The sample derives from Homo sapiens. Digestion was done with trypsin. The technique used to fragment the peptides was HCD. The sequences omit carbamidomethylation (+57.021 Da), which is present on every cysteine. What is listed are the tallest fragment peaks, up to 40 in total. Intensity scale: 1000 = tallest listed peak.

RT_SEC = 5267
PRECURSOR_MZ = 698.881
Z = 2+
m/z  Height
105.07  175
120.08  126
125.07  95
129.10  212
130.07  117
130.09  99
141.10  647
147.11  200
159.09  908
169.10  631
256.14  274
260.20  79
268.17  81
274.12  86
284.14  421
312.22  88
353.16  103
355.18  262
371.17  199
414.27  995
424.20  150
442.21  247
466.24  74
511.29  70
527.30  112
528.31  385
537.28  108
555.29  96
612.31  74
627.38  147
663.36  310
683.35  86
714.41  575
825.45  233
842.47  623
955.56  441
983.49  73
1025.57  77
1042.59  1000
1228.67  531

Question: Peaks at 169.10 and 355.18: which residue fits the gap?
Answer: Between the peaks lies a gap of 186.08, matching tryptophan (W), for which the residue mass is 186.08.

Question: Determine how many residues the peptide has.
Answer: 13 residues long.

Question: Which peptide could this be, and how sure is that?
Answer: APWSLQSVNPGLK
Conf.: 0.99

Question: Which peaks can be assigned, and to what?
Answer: 147.11 is y1 | 260.20 is y2 | 414.27 is y4 | 528.31 is y5 | 627.38 is y6 | 714.41 is y7 | 842.47 is y8 | 955.56 is y9 | 1042.59 is y10 | 1228.67 is y11 | 663.36 is y12²⁺ | 169.10 is b2 | 355.18 is b3 | 442.21 is b4 | 555.29 is b5 | 683.35 is b6 | 983.49 is b9 | 129.10 is y1-H2O | 130.09 is y1-NH3 | 511.29 is y5-NH3 | 825.45 is y8-NH3 | 1025.57 is y10-NH3 | 424.20 is b4-H2O | 537.28 is b5-H2O | 141.10 is a2 | 527.30 is a5 | 256.14 is internal PW-CO | 268.17 is internal PGL | 274.12 is internal WS | 284.14 is internal PW | 353.16 is internal PWS-H2O | 371.17 is internal PWS | 612.31 is internal PWSLQ | 159.09 is immonium W

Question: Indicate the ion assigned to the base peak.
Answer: At m/z 1042.59 the ion is y10, which denotes the last 10 residues (SLQSVNPGLK), charge 1+.

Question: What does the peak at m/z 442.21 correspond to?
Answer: Peak m/z 442.21 -> b4: the first 4 residues (APWS), charge 1+.